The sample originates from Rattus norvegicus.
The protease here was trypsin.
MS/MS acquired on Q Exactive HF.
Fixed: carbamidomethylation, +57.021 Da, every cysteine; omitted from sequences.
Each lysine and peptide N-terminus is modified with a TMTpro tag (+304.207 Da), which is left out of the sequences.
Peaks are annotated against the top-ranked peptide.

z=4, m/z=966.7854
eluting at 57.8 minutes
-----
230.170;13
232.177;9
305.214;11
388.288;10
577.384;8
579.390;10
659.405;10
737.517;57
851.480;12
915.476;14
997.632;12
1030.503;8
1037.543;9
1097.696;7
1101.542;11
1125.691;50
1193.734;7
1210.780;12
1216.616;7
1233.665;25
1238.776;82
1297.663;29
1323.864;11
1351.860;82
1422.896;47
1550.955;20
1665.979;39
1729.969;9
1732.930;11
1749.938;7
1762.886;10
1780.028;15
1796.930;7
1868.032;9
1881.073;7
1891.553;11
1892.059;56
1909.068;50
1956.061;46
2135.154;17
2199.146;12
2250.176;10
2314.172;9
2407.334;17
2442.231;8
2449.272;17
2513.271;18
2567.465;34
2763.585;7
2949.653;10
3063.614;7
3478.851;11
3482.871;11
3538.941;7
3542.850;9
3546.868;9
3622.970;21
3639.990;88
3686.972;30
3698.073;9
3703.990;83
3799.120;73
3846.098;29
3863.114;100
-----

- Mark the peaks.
  cleaved tag at 305.214, int(PEK) at 659.405, b1 at 737.517, y5-CH4SO at 851.480, y5 at 915.476, b3 at 997.632, y6 at 1030.503, y7-CH4SO at 1037.543, a4 at 1097.696, y7 at 1101.542, b4 at 1125.691, a5 at 1210.780, y9-CH4SO at 1233.665, b5 at 1238.776, y9 at 1297.663, a6 at 1323.864, b6 at 1351.860, b7 at 1422.896, b8 at 1550.955, b9 at 1665.979, y10 at 1729.969, b10 at 1780.028, a11 at 1881.073, y12-CH4SO at 1892.059, b11 at 1909.068, y12 at 1956.061, b13 at 2135.154, y14 at 2199.146, y15-CH4SO at 2250.176, y15 at 2314.172, y16 at 2442.231, y17-CH4SO at 2449.272, y17 at 2513.271, b14 at 2567.465, b16 at 2763.585, b18 at 2949.653, y22-CH4SO at 3063.614

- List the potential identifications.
  KPYQLIAQDNEPEKPVADSETKM[+15.9949] (99%)

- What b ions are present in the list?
  b1, b3, b4, b5, b6, b7, b8, b9, b10, b11, b13, b14, b16 and b18.

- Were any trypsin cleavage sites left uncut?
  The count is 1, after K22.

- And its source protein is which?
  Excitatory amino acid transporter 1 (Slc1a3, P24942), residues 521 to 543.

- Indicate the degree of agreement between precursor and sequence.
  Computed m/z 966.7856, giving -0.2 ppm error.